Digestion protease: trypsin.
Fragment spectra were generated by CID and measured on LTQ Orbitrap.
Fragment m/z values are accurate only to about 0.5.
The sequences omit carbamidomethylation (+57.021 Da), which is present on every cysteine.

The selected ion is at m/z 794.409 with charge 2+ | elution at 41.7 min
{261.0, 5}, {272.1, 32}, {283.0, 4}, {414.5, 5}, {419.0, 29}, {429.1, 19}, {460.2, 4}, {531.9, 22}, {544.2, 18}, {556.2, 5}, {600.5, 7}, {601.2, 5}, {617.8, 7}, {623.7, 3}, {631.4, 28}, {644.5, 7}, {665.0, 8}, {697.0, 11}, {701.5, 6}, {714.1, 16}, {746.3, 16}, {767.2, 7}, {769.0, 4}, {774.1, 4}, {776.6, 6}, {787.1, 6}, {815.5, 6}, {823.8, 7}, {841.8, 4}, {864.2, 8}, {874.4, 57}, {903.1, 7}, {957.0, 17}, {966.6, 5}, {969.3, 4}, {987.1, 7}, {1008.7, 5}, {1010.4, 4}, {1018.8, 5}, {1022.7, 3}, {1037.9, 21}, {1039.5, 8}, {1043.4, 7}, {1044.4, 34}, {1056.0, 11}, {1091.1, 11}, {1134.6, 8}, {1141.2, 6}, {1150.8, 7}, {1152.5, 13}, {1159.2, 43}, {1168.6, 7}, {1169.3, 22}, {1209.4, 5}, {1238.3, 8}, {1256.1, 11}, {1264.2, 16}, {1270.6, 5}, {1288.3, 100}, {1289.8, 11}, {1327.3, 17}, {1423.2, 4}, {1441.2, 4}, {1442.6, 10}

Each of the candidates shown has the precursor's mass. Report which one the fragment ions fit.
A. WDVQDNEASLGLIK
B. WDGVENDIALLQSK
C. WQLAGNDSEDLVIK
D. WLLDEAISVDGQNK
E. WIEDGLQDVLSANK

The answer is E. For the b and y ions, the match counts are 2 for A, 1 for B, 3 for C, 6 for D and 21 for E.

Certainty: 99%
Labelled peaks:
1288.3: y12
874.4: y8
1159.2: y11
1044.4: y10
272.1: a2
419.0: y4
631.4: y6
531.9: y5
1169.3: b10
429.1: b3
544.2: b4
1327.3: b12
957.0: b8
714.1: b6
746.3: y7
1152.5: b10-NH3
697.0: b6-NH3
1056.0: b9
1256.1: b11
1238.3: b11-H2O
644.5: y12++
601.2: b5
261.0: y2
969.3: y9-H2O